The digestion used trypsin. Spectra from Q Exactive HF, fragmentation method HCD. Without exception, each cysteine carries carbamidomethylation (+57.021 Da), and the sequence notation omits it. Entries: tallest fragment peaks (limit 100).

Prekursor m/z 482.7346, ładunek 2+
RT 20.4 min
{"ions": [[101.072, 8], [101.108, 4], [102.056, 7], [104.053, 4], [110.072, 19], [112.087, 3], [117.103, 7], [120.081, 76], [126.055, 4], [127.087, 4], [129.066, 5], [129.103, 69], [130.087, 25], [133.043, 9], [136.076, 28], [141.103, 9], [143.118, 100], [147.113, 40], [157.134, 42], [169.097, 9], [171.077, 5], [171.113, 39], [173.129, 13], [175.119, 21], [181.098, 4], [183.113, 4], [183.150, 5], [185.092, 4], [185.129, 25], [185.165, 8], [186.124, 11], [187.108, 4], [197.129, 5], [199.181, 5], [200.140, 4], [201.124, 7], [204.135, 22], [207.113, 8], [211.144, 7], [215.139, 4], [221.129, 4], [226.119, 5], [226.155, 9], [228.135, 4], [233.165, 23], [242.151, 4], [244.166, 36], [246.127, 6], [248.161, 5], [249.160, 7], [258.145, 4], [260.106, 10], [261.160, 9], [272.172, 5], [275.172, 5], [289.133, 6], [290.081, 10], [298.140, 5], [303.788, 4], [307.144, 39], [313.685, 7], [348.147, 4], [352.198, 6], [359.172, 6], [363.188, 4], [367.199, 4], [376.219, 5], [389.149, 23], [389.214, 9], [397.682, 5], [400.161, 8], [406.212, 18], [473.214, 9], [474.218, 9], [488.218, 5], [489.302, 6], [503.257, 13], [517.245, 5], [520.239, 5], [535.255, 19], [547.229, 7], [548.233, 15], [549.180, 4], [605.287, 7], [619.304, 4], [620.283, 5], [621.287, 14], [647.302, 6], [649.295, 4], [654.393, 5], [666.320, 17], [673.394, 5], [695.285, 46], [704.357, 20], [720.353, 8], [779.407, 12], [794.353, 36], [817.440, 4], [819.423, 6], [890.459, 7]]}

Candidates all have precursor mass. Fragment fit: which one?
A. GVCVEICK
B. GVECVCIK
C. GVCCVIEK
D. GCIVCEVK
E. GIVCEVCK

GIVCEVCK, candidate E. The counts of b and y ions that match are 2 for A, 1 for B, 1 for C, 2 for D and 9 for E.

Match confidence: near certain, 99%
Peak assignments: 101.108 [imm. K], 102.056 [imm. E], 129.103 [y1-H2O], 130.087 [y1-NH3], 133.043 [imm. C(cam)], 143.118 [a2], 147.113 [y1], 171.113 [b2], 289.133 [y2-H2O], 307.144 [y2], 348.147 [y5++], 389.149 [internal VCE], 397.682 [y6++], 406.212 [y3], 474.218 [p-NH3++], 488.218 [internal VCEV], 517.245 [y4-H2O], 535.255 [y4], 549.180 [internal CEVC], 695.285 [y5], 794.353 [y6]